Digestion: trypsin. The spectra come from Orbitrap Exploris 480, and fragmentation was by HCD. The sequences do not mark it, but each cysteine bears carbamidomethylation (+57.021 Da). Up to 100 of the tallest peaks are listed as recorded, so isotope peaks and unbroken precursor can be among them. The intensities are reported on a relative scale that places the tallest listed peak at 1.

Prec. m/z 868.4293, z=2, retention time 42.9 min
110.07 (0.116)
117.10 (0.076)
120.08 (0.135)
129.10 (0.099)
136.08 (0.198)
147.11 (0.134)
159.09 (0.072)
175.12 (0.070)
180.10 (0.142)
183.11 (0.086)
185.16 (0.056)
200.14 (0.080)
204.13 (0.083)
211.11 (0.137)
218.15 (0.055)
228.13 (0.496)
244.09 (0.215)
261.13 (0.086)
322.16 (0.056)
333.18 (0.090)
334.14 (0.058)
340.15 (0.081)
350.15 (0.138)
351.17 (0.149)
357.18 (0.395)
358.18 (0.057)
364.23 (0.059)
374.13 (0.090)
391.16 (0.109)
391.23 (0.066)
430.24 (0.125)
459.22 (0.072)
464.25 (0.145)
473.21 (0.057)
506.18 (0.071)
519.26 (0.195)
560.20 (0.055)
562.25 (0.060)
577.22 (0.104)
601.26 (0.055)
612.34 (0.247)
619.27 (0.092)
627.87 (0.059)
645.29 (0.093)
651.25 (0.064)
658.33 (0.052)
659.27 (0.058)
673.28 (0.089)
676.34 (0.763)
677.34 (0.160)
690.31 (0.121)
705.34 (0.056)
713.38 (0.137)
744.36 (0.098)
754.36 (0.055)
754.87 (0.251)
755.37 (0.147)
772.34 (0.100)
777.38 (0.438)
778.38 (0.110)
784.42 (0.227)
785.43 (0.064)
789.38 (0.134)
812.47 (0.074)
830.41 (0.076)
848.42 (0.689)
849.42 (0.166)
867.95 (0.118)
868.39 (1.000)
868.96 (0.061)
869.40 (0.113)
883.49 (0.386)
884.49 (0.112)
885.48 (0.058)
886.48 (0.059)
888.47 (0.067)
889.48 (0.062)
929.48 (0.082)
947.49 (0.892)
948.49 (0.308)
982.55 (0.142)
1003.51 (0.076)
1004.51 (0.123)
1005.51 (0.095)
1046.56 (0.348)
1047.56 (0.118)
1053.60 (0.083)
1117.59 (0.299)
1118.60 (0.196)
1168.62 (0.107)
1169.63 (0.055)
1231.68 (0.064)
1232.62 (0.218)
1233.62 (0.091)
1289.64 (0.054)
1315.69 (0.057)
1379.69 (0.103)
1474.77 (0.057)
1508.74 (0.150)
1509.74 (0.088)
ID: LNEFDAVVATPDLM[+15.9949]GK (prob. 0.99)
Modified residues: oxidation on M14
Elemental formula: C76H122N18O26S
Precursor mass error: -3.3 ppm
Bonds covered: 13 of 15
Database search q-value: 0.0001
Organism: Streptomyces albidoflavus
Precursor neutral mass: 1734.844 Da
Order taken from the database: L1-N2, P11-D12
Interpreted peaks: F immonium at 120.08 | y1-H2O at 129.10 | y1 at 147.11 | a2 at 200.14 | y2 at 204.13 | b2-NH3 at 211.11 | b2 at 228.13 | NE internal at 244.09 | LM[+15.9949] internal at 261.13 | y3-NH3 at 334.14 | b3-NH3 at 340.15 | y3 at 351.17 | b3 at 357.18 | b3 isotope at 358.18 | NEF internal at 391.16 | y4 at 464.25 | PDLM[+15.9949] internal at 473.21 | y5-NH3 at 562.25 | b5-H2O at 601.26 | y6-CH4SO at 612.34 | b5 at 619.27 | y6-H2O at 658.33 | y6 at 676.34 | y6 isotope at 677.34 | b6 at 690.31 | y7-CH4SO at 713.38 | y14++ at 754.87 | y14++ isotope at 755.37 | b7-NH3 at 772.34 | y7 at 777.38 | y7 isotope at 778.38 | y8-CH4SO at 784.42 | y8-CH4SO isotope at 785.43 | b7 at 789.38 | y8-H2O at 830.41 | y8 at 848.42 | y8 isotope at 849.42 | y9-CH4SO at 883.49 | y9-CH4SO isotope at 884.49 | y9-H2O at 929.48 | y9 at 947.49 | y9 isotope at 948.49 | y10-CH4SO at 982.55 | y10 at 1046.56 | y10 isotope at 1047.56 | y11-CH4SO at 1053.60 | y11 at 1117.59 | y11 isotope at 1118.60 | y12-CH4SO at 1168.62 | y12-CH4SO isotope at 1169.63 | y12 at 1232.62 | y12 isotope at 1233.62 | y13-CH4SO at 1315.69 | y13 at 1379.69 | y14 at 1508.74 | y14 isotope at 1509.74